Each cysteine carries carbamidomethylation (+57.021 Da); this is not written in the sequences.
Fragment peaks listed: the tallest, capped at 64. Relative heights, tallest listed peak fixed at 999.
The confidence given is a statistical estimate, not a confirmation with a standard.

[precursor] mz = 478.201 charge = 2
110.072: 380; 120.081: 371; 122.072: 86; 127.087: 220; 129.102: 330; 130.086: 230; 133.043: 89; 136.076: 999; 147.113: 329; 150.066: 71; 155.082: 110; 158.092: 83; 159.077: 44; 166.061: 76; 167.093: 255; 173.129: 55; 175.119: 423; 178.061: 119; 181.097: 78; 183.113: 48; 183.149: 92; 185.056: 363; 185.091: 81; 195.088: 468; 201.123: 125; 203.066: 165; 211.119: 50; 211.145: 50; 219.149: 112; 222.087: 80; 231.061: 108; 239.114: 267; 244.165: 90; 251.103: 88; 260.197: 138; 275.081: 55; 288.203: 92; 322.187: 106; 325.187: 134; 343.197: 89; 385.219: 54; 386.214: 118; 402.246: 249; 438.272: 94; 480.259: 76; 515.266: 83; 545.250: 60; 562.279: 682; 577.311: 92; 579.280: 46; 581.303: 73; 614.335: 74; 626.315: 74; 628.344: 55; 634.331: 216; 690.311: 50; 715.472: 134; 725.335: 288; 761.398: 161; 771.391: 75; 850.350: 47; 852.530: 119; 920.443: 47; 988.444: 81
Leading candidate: DDYCNLR
Assignment confidence: near certain
Modifications: only the fixed ones | Chemical formula: C38H58N12O15S | Share of listed intensity explained: 32% | Residues the ladder does not order: none
Explained peaks:
imm. C(cam): 133.04
imm. Y: 136.08
y1-NH3: 158.09
y1: 175.12
a2: 203.07
b2: 231.06
y2: 288.20
y3-NH3: 385.22
y3: 402.25
y4-NH3: 545.25
y4: 562.28
y5: 725.34

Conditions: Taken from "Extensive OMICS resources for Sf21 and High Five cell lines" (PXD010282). Species listed for the study: Spodoptera frugiperda and Trichoplusia ni. The digesting enzyme was trypsin. The peak lists were processed by MaxQuant, which moves fragments of known charge to their 1+ m/z.